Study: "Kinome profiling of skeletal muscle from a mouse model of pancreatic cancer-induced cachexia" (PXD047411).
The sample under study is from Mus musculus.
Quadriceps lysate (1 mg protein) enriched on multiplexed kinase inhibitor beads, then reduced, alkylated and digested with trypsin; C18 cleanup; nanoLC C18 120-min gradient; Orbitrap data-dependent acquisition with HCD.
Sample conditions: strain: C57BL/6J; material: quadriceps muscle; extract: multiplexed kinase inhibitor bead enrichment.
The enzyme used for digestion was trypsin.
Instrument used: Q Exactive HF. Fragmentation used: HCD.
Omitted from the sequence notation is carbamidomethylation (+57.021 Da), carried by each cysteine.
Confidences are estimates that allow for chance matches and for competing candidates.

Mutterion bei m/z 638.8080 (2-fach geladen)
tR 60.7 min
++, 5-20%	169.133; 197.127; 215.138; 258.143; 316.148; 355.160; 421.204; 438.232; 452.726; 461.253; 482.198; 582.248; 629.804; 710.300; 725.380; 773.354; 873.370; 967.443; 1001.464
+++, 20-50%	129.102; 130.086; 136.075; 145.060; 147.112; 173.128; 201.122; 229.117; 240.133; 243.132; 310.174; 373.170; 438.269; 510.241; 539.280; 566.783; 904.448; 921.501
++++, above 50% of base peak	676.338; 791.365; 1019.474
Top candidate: KEDLDIVCER (fairly high, 90%)
Molecular formula: C52H89N15O20S | Theoretical neutral mass: 1275.6129 Da | Error: -9.0 ppm | Explained intensity: 49% | Protein: DNA mismatch repair protein Mlh1 (Mlh1, Q9JK91) | Species: Mus musculus
Explained peaks: 1019.474 y8, 791.365 y6, 676.338 y5, 240.133 b2-H2O, 373.170 b3, 904.448 y7, 229.117 internal-DL, 510.241 y8^2+, 201.122 internal-DL-CO, 1001.464 y8-H2O, 355.160 b3-H2O, 452.726 y7^2+, 629.804 parent-H2O^2+, 773.354 y6-H2O, 258.143 b2